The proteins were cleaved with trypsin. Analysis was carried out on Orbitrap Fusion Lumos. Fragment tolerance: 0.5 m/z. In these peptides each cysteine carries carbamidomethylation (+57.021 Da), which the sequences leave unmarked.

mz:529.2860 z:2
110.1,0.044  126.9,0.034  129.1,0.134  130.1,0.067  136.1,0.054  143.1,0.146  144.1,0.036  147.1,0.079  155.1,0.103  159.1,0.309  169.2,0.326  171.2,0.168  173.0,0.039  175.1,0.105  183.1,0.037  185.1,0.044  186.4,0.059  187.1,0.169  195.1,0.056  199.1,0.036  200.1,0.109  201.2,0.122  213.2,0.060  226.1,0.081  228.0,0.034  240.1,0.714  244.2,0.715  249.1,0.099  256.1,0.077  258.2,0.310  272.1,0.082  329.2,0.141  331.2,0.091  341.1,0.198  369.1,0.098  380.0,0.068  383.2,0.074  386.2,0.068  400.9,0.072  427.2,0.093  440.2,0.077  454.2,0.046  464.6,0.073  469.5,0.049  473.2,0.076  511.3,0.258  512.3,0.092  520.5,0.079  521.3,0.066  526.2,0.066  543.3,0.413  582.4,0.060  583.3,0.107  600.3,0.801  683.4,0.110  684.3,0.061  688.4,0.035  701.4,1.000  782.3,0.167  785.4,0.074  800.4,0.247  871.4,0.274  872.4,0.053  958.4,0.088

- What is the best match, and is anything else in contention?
    VSAVTGPGNQK (0.99)

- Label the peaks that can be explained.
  {"147.1": "y1", "543.3": "y5", "272.1": "y5(2+)", "600.3": "y6", "701.4": "y7", "800.4": "y8", "871.4": "y9", "958.4": "y10", "187.1": "b2", "258.2": "b3", "129.1": "y1-H2O", "526.2": "y5-NH3", "583.3": "y6-NH3", "683.4": "y7-H2O", "782.3": "y8-H2O", "169.2": "b2-H2O", "240.1": "b3-H2O", "440.2": "b5-H2O", "159.1": "a2", "329.2": "a4", "872.4": "y9 M+1"}